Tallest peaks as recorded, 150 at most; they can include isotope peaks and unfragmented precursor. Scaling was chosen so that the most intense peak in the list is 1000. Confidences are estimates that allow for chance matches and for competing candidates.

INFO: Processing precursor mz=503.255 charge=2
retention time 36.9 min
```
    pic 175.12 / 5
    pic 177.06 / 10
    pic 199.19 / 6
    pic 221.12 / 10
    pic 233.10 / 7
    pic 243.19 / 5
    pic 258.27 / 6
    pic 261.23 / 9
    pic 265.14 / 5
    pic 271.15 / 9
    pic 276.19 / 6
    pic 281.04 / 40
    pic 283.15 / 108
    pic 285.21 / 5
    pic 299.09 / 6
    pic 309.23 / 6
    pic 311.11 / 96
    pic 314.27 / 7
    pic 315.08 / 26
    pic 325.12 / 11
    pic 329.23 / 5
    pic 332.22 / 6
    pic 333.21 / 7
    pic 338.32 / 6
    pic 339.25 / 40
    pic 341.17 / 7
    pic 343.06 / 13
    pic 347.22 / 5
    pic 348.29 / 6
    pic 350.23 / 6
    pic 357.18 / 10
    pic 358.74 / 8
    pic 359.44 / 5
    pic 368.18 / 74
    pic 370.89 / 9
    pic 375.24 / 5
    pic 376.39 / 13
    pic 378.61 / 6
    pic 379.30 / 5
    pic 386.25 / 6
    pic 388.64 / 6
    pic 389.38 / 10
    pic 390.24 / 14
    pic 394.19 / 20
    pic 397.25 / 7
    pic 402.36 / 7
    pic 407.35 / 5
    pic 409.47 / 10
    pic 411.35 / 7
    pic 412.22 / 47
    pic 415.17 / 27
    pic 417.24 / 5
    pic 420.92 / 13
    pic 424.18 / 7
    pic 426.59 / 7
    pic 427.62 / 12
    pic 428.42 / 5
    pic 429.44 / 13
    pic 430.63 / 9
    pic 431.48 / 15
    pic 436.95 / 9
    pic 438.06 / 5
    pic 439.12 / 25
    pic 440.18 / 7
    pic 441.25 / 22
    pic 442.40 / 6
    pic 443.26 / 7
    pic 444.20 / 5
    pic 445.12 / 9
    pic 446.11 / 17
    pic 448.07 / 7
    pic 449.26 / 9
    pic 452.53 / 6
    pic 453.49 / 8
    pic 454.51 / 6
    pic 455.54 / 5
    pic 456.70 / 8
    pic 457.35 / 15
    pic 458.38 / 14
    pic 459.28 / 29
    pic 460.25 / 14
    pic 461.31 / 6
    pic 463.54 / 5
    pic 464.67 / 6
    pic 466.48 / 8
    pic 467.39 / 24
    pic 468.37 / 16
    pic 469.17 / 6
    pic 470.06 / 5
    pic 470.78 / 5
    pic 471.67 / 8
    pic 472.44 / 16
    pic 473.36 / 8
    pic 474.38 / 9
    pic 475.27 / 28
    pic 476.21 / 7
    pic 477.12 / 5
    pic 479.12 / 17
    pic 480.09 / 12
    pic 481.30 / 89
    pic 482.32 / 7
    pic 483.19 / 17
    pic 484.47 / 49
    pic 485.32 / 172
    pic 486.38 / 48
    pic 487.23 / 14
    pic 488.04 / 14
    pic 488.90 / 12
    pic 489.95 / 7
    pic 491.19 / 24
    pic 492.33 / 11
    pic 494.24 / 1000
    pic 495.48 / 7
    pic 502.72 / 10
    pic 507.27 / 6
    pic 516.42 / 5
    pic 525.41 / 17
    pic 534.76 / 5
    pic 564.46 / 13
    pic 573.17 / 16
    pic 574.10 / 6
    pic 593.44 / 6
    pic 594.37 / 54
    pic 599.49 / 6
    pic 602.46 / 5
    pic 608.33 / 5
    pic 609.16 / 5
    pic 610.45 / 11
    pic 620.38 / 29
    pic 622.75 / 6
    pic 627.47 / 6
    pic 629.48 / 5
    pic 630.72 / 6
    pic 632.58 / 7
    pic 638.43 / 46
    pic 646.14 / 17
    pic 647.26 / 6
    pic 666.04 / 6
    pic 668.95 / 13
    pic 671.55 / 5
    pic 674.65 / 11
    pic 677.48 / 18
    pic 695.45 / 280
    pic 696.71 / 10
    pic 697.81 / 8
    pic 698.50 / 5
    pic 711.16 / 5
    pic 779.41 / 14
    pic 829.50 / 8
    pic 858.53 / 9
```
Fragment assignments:
| m/z | ion |
|---|---|
| 368.18 | y3 |
| 481.30 | y4 |
| 594.37 | y5 |
| 695.45 | y6 |
| 311.11 | b2 |
| 412.22 | b3 |
| 638.43 | b5 |
| 339.25 | y6-H2O²⁺ |
| 620.38 | b5-H2O |
| 283.15 | a2 |
| 494.24 | precursor-H2O²⁺ |
| 482.32 | y4 13C |
Sequence: FYTLIPHD 98%
Modifications: none | Formula: C49H68N10O13 | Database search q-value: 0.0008 | Protein: Poly [ADP-ribose] polymerase 1 (PARP1, P09874) | Organism: Homo sapiens | Specificity: one end was not made by the enzyme

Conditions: The sample under study is from Homo sapiens. The study maps proteins bound to the long non-coding RNA TUG1 in HEK293T cells by CRISPR-guided proximity biotinylation (CARPID) followed by quantitative mass spectrometry, under normal conditions and after camptothecin treatment. MALAT1-targeted CARPID serves as a specificity comparison. Conditions of this sample: strain: HEK293T; material: cells; treatment: bait: MALAT1-targeting guide RNA; method: CARPID proximity labelling, LC-MS/MS. The protease here was trypsin. Expect fragment mass errors of up to 0.5 m/z.